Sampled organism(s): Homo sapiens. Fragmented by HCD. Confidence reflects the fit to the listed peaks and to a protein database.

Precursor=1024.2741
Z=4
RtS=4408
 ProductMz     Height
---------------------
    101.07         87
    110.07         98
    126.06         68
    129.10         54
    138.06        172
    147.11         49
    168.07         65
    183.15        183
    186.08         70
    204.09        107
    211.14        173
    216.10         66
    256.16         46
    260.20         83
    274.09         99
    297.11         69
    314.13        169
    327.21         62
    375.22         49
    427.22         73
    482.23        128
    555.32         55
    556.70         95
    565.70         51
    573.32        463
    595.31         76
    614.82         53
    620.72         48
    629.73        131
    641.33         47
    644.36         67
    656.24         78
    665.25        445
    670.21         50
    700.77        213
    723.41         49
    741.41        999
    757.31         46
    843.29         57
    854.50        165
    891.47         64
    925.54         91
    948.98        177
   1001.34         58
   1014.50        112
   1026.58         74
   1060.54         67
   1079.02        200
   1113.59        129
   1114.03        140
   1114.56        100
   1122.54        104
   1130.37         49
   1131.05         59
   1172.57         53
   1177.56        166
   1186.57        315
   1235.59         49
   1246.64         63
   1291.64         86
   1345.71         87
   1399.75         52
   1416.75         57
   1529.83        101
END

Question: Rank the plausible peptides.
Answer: GLRPGSEYTVSVVALHDDMESQPLIGTQSTAIPAPTDLK (99%)

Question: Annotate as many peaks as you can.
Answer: y1 147.11; y2 260.20; y3 375.22; y5 573.32; y6 644.36; y7 741.41; y8 854.50; y9 925.54; y10 1026.58; y14 1399.75; b3 327.21; b10 1060.54; b12 1246.64; b13 1345.71; b14 1416.75; b15 1529.83; b17++ 891.47; b18++ 948.98; b19++ 1014.50; b20++ 1079.02; b21++ 1122.54; b22++ 1186.57; b24++ 1291.64; y1-H2O 129.10; y5-H2O 555.32; y7-H2O 723.41; b12-H2O++ 614.82; b21-NH3++ 1114.03; b22-H2O++ 1177.56; int PL-CO 183.15; int PL 211.14; int SQ 216.10; int PTD 314.13; int PTDL 427.22; int PAPTD 482.23; int PAPTDL 595.31; immonium Q 101.07; immonium H 110.07

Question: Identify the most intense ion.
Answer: The peak at m/z 741.41 is the ion y7, which here means the last 7 residues (PAPTDLK), charge 1+.